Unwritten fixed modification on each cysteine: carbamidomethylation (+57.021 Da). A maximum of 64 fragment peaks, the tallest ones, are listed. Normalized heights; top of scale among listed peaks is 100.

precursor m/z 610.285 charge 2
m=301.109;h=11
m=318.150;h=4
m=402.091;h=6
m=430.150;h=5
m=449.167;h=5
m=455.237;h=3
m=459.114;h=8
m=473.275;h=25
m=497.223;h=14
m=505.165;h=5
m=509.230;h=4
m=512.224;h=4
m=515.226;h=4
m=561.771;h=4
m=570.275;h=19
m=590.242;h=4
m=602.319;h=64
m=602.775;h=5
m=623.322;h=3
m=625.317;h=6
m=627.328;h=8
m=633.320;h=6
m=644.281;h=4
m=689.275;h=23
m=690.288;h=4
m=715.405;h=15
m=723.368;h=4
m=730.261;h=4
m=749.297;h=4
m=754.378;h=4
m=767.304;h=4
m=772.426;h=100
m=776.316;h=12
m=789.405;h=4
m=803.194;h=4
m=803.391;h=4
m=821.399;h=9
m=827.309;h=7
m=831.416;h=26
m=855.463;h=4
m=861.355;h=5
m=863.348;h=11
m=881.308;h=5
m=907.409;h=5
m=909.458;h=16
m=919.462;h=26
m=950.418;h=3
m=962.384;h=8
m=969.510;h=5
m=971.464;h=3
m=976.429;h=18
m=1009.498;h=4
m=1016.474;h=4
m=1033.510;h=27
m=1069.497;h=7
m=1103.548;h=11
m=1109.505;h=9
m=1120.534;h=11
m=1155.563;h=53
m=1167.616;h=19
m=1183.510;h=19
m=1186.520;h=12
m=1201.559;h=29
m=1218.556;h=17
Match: GENM[Oxidation]GLENLAR
Assignment confidence: 0.99
PTMs: oxidation on M4; Formula: C48H82N16O19S; Intensity explained: 38%; Cleavages seen: 7 of 10; Observed mass: 1218.555 Da; Specificity: one end was not made by the enzyme
Peak annotations: b(3) (301.109), y(4) (473.275), b(5) (505.165), y(5) (602.319), y(6) (715.405), b(7)-NH3 (730.261), y(7) (772.426), y(8)-CH4SO (855.463), b(8) (861.355), y(8) (919.462), y(9)-CH4SO (969.510), y(9)-NH3 (1016.474), y(9) (1033.510)

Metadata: Enzymatic digestion was performed using trypsin. Instrument = timsTOF Pro.